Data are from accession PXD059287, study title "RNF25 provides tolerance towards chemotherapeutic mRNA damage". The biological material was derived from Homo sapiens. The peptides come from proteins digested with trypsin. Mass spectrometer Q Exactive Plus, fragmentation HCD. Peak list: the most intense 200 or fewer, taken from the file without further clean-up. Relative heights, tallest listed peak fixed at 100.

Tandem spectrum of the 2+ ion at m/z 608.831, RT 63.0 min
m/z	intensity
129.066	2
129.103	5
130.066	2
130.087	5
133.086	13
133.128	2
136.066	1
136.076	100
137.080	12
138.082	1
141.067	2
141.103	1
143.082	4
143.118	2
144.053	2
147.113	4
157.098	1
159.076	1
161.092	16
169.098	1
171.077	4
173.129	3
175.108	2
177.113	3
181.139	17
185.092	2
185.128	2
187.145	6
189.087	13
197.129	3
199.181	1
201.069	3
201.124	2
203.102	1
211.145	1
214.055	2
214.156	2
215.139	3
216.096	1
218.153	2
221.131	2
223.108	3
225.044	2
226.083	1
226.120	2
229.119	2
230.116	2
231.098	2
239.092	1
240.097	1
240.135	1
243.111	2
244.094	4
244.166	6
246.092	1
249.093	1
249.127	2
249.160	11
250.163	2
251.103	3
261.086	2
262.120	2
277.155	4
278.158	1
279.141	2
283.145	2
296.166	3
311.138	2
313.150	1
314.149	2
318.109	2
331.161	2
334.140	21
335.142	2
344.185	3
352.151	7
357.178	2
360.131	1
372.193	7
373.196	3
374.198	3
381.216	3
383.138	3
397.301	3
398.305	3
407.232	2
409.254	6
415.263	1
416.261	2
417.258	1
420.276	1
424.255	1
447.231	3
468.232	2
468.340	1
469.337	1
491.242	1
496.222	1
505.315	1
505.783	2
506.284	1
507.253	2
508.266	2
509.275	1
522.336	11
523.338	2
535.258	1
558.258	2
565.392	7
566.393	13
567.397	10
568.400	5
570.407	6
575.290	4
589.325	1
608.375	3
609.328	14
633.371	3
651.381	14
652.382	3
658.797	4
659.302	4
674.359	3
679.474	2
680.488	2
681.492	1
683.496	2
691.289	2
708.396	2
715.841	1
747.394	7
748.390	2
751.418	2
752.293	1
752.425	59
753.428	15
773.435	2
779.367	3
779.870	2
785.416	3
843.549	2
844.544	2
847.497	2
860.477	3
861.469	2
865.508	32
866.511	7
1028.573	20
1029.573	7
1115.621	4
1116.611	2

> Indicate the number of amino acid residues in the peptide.
Residues: 10.

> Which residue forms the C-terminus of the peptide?
R = arginine.

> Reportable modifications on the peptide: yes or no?
Yes. To be listed: a heavy SILAC label on R10.

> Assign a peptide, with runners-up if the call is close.
1. TSYLTELIDR(+6.02) - 99%

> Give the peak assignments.
- immonium Y, 136.076
- y6, 752.425
- y7, 865.508
- b3-H2O, 334.140
- y8, 1028.573
- y1, 181.139
- a2, 161.092
- y6 13C, 753.428
- y5, 651.381
- b2, 189.087
- immonium Y 13C, 137.080
- y4, 522.336
- int YL-CO, 249.160
- y7 13C, 866.511
- y8 13C, 1029.573
- b3, 352.151
- y3, 409.254
- int LT-CO, 187.145
- b2-H2O, 171.077
- int YL, 277.155
- int LT, 215.139
- int SY-CO, 223.108
- int SY, 251.103
- y5 13C, 652.382
- y2, 296.166
- y5-H2O, 633.371
- int LT-H2O, 197.129
- y7-H2O, 847.497
- b3-H2O 13C, 335.142
- int ID, 229.119
- int TE, 231.098
- int ID-CO, 201.124
- y8-H2O^2, 505.783
- int YL-CO 13C, 250.163
- y2-NH3, 279.141
- y4 13C, 523.338
- int TE-CO, 203.102
- y7-H2O^2, 424.255
- y2-H2O, 278.158
- y8-H2O^2 13C, 506.284
- immonium Y 13C2, 138.082

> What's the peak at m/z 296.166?
The ion y2 gives the peak at m/z 296.166; it corresponds to the last 2 residues (DR), charge 1+.

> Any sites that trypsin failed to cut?
No, none.

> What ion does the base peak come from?
Peak m/z 136.076 -> immonium Y: the immonium ion of tyrosine.